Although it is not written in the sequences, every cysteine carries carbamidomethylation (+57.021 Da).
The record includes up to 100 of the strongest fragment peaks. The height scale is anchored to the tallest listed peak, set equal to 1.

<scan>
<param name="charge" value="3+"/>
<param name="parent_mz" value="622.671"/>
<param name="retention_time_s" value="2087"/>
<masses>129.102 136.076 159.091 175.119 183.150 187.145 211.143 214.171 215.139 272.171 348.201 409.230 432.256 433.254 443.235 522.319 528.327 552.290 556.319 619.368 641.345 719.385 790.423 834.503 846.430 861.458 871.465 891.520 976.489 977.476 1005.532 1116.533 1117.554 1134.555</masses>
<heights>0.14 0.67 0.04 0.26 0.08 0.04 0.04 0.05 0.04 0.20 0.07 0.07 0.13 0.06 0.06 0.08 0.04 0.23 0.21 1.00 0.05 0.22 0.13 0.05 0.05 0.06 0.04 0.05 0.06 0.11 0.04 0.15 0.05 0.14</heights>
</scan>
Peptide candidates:
  RGQTLYAADGTIPLHPR (0.99)
Modified residues: none; Chemical formula: C82H132N26O24; Calculated mass: 1864.9908 Da; Share of listed intensity explained: 78%; Bonds covered: 12 of 16; Precursor neutral mass: 1864.991 Da; Residues whose order the peaks leave open: R1-T4, G10-T11
Ions assigned: [(175.119, "y1+"), (272.171, "y2+"), (409.230, "y3+"), (522.319, "y4+"), (619.368, "y5+"), (1005.532, "y9+"), (443.235, "b4+"), (556.319, "b5+"), (719.385, "b6+"), (790.423, "b7+"), (861.458, "b8+"), (976.489, "b9+"), (1134.555, "b11+"), (1116.533, "b11-H2O+"), (528.327, "a5+"), (183.150, "internal IP-CO"), (187.145, "internal TL-CO"), (211.143, "internal IP"), (215.139, "internal TL"), (348.201, "internal PLH"), (136.076, "Y immonium")]

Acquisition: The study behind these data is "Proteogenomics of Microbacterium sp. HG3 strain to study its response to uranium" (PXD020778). Source organism: Microbacterium sp. The study examines the proteome of Microbacterium sp. HG3 exposed to 10 µM uranyl nitrate compared with unexposed control cultures. Samples were taken 30 min, 4 h and 24 h after exposure, and spectra were searched against a protein database derived from the strain's complete genome. Recorded for this sample: strain: HG3. Protease: trypsin. Spectra from Q Exactive HF.